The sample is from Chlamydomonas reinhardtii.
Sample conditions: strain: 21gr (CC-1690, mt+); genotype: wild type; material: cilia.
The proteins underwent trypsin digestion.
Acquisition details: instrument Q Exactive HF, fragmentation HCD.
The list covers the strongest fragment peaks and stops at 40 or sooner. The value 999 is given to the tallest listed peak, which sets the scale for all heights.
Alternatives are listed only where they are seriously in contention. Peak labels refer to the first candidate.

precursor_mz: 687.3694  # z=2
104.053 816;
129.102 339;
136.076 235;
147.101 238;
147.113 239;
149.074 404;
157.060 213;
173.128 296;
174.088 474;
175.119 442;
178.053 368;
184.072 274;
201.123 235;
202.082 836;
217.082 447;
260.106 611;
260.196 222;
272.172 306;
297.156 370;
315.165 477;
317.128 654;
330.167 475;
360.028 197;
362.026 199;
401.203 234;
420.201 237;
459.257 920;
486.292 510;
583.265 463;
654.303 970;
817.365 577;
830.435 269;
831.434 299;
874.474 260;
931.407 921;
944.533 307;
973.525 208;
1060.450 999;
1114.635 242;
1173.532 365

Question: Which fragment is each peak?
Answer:
147.11	y1
260.20	y2
486.29	y4
874.47	y7
217.08	b2
330.17	b3
401.20	b4
129.10	y1-18
104.05	Imm-M

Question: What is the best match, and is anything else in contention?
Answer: TDLAVEMKPEIK [confident]
Probable co-eluting peptide: NSLENYAYNMR/2 at m/z 687.81, with y1 175.12, b2 202.08, b3 315.17, y3 420.20, y4 583.27, y5 654.30, y6 817.37, y7 931.41, y8 1060.45, y9 1173.53